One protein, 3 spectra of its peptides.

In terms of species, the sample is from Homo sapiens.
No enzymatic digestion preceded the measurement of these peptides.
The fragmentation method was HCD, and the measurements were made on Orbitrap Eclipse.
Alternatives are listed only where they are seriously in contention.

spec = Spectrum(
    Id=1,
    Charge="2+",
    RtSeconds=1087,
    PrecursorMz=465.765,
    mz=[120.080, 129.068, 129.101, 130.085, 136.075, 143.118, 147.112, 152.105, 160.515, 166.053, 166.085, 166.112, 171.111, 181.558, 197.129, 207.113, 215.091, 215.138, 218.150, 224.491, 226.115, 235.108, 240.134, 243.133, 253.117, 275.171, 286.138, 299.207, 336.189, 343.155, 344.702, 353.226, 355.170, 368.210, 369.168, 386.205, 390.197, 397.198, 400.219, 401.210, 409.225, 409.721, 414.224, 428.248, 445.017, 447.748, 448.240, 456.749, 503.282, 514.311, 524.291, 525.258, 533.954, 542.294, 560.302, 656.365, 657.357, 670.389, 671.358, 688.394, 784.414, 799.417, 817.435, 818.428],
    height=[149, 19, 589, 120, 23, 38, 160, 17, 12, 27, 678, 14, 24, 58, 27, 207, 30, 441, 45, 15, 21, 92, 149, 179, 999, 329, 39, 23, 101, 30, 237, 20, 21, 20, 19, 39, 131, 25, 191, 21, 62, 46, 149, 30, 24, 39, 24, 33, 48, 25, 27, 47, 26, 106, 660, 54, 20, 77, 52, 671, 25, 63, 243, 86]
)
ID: LEKGLDGAK - 99%
Fragment assignments: 129.101 [y1-H2O], 130.085 [y1-NH3], 143.118 [internal GL-CO], 147.112 [y1], 171.111 [internal GL], 215.138 [a2], 218.150 [y2], 243.133 [b2], 275.171 [y3], 286.138 [internal GLD], 299.207 [internal KGL], 336.189 [y7-NH3++], 344.702 [y7++], 390.197 [y4], 400.219 [y8-H2O++], 409.225 [y8++], 428.248 [b4], 503.282 [y5], 542.294 [y6-H2O], 560.302 [y6], 656.365 [b6], 670.389 [y7-H2O], 688.394 [y7], 784.414 [b8], 799.417 [y8-H2O], 817.435 [y8]

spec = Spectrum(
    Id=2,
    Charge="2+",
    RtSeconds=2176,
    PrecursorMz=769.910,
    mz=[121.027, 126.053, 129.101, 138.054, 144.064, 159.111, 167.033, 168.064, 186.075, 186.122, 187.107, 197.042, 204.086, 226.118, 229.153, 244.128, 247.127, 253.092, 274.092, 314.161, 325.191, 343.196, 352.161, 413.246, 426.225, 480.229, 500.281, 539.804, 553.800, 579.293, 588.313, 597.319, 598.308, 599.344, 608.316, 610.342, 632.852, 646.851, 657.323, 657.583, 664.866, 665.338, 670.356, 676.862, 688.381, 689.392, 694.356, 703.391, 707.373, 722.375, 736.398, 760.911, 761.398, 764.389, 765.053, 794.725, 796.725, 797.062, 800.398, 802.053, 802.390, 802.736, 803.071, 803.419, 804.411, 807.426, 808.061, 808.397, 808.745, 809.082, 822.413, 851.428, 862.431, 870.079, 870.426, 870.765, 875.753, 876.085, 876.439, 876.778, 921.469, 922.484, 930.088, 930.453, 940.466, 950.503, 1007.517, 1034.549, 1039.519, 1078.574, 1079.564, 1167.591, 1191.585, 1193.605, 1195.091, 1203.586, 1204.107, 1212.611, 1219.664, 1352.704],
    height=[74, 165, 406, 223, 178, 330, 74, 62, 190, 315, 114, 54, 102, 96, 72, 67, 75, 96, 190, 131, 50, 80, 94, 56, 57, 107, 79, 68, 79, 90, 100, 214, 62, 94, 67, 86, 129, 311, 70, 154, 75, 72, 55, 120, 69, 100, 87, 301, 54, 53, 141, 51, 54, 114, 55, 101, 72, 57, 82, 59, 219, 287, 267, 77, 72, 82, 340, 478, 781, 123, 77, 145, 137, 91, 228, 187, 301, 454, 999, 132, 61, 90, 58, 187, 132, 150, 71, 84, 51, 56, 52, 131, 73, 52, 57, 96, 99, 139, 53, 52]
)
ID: SVGKGAVHDVKDVLD - 99%
Fragment assignments: 159.111 [a2], 187.107 [b2], 226.118 [b3-H2O], 244.128 [b3], 247.127 [y2], 343.196 [internal DVK], 352.161 [internal VHD], 426.225 [b9++], 500.281 [b6], 539.804 [b11++], 588.313 [b12-H2O++], 597.319 [b12++], 599.344 [b7], 646.851 [b13++], 676.862 [y13++], 688.381 [y6], 703.391 [b14++], 736.398 [b8], 760.911 [p-H2O++], 761.398 [p-NH3++], 803.419 [y7], 851.428 [b9], 940.466 [y8], 950.503 [b10], 1167.591 [y11], 1193.605 [b12], 1352.704 [y13]

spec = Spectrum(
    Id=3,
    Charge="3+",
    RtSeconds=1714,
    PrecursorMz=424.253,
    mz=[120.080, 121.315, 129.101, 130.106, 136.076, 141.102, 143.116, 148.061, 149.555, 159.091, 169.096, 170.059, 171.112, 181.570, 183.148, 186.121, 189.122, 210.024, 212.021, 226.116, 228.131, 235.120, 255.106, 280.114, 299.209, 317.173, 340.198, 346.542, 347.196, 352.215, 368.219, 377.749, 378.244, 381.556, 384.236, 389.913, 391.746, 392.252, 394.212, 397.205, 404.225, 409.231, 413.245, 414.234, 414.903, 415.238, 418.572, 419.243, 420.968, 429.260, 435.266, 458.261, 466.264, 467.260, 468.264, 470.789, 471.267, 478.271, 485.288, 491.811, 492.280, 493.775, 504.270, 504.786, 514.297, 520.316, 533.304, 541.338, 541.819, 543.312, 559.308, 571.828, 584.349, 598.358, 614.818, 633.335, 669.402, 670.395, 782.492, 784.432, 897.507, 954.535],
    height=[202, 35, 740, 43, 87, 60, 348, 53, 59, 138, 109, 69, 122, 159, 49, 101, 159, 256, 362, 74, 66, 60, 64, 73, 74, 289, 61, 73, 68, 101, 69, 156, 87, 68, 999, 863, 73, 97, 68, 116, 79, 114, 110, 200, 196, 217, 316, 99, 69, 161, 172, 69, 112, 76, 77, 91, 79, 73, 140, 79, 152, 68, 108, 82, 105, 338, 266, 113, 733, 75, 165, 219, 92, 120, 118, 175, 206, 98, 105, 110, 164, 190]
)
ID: KGLDGAKKAVGGLG - 99%
Fragment assignments: 141.102 [b3-H2O++], 169.096 [b2-NH3], 171.112 [y2-H2O], 186.121 [b2], 189.122 [y2], 299.209 [b3], 381.556 [y13+++], 397.205 [b4-NH3], 414.234 [b4], 418.572 [p-NH3+++], 429.260 [y10++], 435.266 [b9++], 478.271 [y11-NH3++], 504.786 [b11-NH3++], 533.304 [b12-NH3++], 541.819 [b12++], 543.312 [y12++], 571.828 [y13++], 584.349 [y7-NH3], 598.358 [b13++], 670.395 [b7], 954.535 [y11-H2O]

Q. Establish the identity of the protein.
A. Dermcidin (DCD, P81605).

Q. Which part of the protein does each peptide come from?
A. LEKGLDGAK (66-74), KGLDGAKKAVGGLG (68-81), SVGKGAVHDVKDVLD (93-107).

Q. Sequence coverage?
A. 31 of its 110 residues (28%).